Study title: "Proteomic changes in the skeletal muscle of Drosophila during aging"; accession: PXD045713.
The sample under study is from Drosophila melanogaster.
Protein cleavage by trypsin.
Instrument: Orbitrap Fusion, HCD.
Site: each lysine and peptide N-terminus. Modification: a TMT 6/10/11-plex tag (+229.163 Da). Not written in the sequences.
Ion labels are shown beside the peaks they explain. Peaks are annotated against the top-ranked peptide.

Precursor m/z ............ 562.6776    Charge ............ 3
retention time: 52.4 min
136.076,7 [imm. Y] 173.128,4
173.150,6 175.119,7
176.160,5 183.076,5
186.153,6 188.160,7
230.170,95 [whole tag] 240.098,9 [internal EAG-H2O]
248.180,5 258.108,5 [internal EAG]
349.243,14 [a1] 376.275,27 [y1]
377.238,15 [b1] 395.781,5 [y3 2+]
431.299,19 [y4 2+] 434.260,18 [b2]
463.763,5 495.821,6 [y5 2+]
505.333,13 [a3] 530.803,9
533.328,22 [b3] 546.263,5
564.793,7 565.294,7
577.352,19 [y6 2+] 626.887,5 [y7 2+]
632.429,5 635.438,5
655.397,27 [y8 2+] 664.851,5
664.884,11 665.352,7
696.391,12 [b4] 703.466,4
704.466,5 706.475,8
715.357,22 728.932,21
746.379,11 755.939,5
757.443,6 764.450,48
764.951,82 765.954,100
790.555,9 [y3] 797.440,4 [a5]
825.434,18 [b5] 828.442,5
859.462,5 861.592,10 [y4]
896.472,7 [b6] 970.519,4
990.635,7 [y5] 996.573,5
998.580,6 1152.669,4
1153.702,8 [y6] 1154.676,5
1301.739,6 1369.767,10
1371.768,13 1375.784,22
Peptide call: FGVYEAGKK
Probability: 0.99
Modifications: only the fixed ones; Elemental formula: C71[13C]12H131N14[15N]3O19; Precursor mass error: -0.7 ppm; Share of listed intensity explained: 43%; Backbone bonds with an ion: 7 of 8; Protein: BcDNA.GH02431 (Dic1, Q9Y166); Observed mass: 1685.011 Da; Residues whose order the peaks leave open: G7-K8